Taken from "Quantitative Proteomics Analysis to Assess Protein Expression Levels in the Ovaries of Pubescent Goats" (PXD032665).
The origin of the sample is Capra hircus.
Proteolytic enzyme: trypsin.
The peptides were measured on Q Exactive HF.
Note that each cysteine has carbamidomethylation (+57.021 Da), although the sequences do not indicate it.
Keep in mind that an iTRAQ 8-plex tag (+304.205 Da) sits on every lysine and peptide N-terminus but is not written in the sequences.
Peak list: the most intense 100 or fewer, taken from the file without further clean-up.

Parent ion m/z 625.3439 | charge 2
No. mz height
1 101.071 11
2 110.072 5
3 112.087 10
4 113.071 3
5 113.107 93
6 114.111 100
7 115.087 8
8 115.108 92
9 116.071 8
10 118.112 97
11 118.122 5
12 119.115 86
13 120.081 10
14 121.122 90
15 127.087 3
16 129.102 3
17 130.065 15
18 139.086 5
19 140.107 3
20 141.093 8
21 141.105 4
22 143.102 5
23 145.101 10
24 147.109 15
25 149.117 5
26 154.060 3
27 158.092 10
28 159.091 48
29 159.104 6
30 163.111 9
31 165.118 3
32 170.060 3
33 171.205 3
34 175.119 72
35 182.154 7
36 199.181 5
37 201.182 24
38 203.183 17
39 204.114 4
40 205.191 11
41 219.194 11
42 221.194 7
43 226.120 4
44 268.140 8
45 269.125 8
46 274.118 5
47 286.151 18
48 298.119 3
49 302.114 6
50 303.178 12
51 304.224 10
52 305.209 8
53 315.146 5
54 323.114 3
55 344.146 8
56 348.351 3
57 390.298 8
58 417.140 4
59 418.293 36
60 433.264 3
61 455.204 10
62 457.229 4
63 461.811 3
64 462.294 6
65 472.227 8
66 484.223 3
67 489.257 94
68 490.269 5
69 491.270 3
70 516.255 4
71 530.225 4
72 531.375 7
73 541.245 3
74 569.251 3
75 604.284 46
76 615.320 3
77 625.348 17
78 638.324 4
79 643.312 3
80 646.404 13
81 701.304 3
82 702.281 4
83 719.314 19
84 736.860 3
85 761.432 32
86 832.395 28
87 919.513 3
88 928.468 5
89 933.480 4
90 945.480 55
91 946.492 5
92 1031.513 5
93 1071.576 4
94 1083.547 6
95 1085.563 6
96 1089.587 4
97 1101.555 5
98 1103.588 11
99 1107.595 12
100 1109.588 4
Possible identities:
1) LLDDWQR: confident
Molecular formula: C49[13C]7H88N15[15N]O16
Mass error: -3.0 ppm
Measured neutral mass: 1248.673 Da
Stretches of unproven order: none
Peak annotations:
ion	m/z
imm(Q)	101.071
imm(R-NH3)	112.087
tag reporter	113.107
tag reporter	114.111
tag reporter	115.108
tag reporter	118.112
tag reporter	118.122
tag reporter	119.115
tag reporter	121.122
y1-NH3	158.092
imm(W)	159.091
y1	175.119
DW-CO internal	274.118
y2-NH3	286.151
DW internal	302.114
y2	303.178
WQ internal	315.146
LDD internal	344.146
a1	390.298
DDW internal	417.140
b1	418.293
y3-NH3	472.227
y3	489.257
LDDW internal	530.225
b2	531.375
y4	604.284
p++	625.348
b3	646.404
y5-H2O	701.304
y5-NH3	702.281
y5	719.314
b4	761.432
y6	832.395